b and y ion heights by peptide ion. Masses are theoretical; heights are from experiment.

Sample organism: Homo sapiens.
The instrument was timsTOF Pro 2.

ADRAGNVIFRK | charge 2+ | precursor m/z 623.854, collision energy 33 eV
(343.172 : 629)[b(3)]  (471.231 : 999)[b(5)]  (585.274 : 570)[b(6)]  (662.435 : 666)[y(5)]
(797.426 : 111)[b(8)]  (833.499 : 414)[y(7)]  (904.536 : 289)[y(8)]

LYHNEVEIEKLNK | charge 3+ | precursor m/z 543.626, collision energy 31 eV
(261.156 : 715)[y(2)]  (372.734 : 352)[y(6)(2+)]  (374.240 : 568)[y(3)]  (414.214 : 999)[b(3)]
(437.256 : 347)[y(7)(2+)]  (502.335 : 384)[y(4)]  (528.257 : 778)[b(4)]  (551.311 : 699)[y(9)(2+)]
(631.377 : 331)[y(5)]  (657.299 : 426)[b(5)]  (676.862 : 562)[y(11)(2+)]  (684.862 : 447)[b(11)(2+)]
(741.883 : 579)[b(12)(2+)]  (744.461 : 547)[y(6)]  (756.367 : 421)[b(6)]  (758.394 : 668)[y(12)(2+)]
(873.504 : 368)[y(7)]  (885.410 : 58)[b(7)]  (998.494 : 279)[b(8)]  (1101.615 : 668)[y(9)]
(1215.658 : 410)[y(10)]  (1255.632 : 231)[b(10)]

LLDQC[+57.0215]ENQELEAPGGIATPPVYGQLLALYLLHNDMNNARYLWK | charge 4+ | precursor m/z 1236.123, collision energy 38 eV
(1001.436 : 387)[b(8)]  (1032.528 : 818)[y(16)(2+)]  (1068.046 : 999)[y(17)(2+)]  (1372.605 : 594)[b(11)]
(1443.642 : 525)[b(12)]  (1501.789 : 551)[y(25)(2+)]  (1587.832 : 387)[y(27)(2+)]

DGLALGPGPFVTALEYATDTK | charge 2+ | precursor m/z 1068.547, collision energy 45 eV
(248.160 : 288)[y(2)]  (286.140 : 546)[b(3)]  (357.177 : 999)[b(4)]  (363.187 : 251)[y(3)]
(464.235 : 172)[y(4)]  (470.261 : 558)[b(5)]  (527.282 : 404)[b(6)]  (535.272 : 393)[y(5)]
(624.335 : 322)[b(7)]  (681.357 : 120)[b(8)]  (698.336 : 385)[y(6)]  (778.409 : 195)[b(9)]
(827.378 : 273)[y(7)]  (940.462 : 127)[y(8)]  (1011.499 : 337)[y(9)]  (1024.546 : 509)[b(11)]
(1112.547 : 243)[y(10)]  (1125.594 : 210)[b(12)]  (1196.631 : 183)[b(13)]  (1211.615 : 97)[y(11)]
(1438.758 : 284)[b(15)]  (1455.737 : 296)[y(13)]  (1512.758 : 49)[y(14)]  (1609.811 : 546)[y(15)]
(1666.832 : 131)[y(16)]

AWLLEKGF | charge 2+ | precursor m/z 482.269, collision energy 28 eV
(223.108 : 383)[y(2)]  (258.124 : 643)[b(2)]  (351.203 : 787)[y(3)]  (371.208 : 240)[b(3)]
(480.245 : 609)[y(4)]  (484.292 : 277)[b(4)]  (593.329 : 500)[y(5)]  (706.413 : 999)[y(6)]
(892.493 : 294)[y(7)]

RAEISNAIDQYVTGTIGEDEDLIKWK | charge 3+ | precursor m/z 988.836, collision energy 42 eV
(333.192 : 558)[y(2)]  (357.188 : 607)[b(3)]  (371.696 : 778)[b(7)(2+)]  (461.287 : 822)[y(3)]
(466.266 : 353)[y(7)(2+)]  (470.272 : 326)[b(4)]  (485.751 : 856)[b(9)(2+)]  (549.781 : 237)[b(10)(2+)]
(574.371 : 513)[y(4)]  (631.312 : 949)[b(11)(2+)]  (671.347 : 784)[b(6)]  (673.354 : 999)[y(11)(2+)]
(680.846 : 607)[b(12)(2+)]  (687.455 : 215)[y(5)]  (731.370 : 922)[b(13)(2+)]  (742.384 : 651)[b(7)]
(802.482 : 469)[y(6)]  (802.912 : 690)[y(14)(2+)]  (810.405 : 668)[b(15)(2+)]  (852.446 : 651)[y(15)(2+)]
(855.468 : 199)[b(8)]  (866.947 : 491)[b(16)(2+)]  (895.458 : 596)[b(17)(2+)]  (931.525 : 447)[y(7)]
(933.978 : 425)[y(16)(2+)]  (970.495 : 381)[b(9)]  (998.007 : 524)[y(17)(2+)]  (1046.552 : 497)[y(8)]
(1055.521 : 635)[y(18)(2+)]  (1098.554 : 624)[b(10)]  (1175.594 : 177)[y(9)]  (1196.069 : 646)[b(22)(2+)]
(1232.616 : 243)[y(10)]  (1261.617 : 409)[b(11)]  (1316.659 : 475)[b(24)(2+)]  (1345.700 : 441)[y(11)]
(1360.686 : 403)[b(12)]  (1446.747 : 138)[y(12)]  (1461.733 : 215)[b(13)]  (1503.769 : 309)[y(13)]
(1518.755 : 436)[b(14)]  (1604.817 : 409)[y(14)]